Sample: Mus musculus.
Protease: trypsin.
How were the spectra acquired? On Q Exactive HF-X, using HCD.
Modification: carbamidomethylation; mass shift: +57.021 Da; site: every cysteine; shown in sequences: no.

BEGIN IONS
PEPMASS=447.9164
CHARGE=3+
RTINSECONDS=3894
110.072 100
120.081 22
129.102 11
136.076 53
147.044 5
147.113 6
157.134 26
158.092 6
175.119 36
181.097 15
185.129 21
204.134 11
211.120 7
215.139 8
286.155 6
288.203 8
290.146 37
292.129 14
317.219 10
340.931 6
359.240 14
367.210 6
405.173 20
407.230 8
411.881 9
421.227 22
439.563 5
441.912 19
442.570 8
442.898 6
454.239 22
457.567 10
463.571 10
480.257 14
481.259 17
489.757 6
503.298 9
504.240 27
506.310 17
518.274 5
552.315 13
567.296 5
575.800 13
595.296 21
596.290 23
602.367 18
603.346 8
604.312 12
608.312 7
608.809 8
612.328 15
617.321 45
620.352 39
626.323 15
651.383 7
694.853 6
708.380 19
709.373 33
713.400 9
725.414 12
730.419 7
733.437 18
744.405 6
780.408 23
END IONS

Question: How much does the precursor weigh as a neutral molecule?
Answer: Take the m/z, subtract 1.00728, multiply what remains by 3, and you get 1340.727 Da.

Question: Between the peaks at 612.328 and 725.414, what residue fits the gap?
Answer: The distance between the peaks is 113.086, which fits the residue mass of leucine or isoleucine (L/I), 113.084.

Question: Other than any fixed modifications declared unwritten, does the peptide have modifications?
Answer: No modification to report.

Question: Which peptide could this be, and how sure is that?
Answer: QVRPMLLVDDR (0.99)

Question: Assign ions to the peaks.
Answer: y(1) +R at 175.119, y(2) +D at 290.146, y(3) +D at 405.173, y(4) +V at 504.240, y(5) +L at 617.321, b(5) at 612.328, b(6) +L at 725.414, y(1)-NH3 at 158.092, b(3)-NH3 at 367.210, b(6)-NH3 at 708.380, b(10)-NH3²⁺ at 575.800, precursor-H2O³⁺ at 441.912

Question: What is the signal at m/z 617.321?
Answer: m/z 617.321 is due to y(5), that is, the last 5 residues (LVDDR), charge 1+.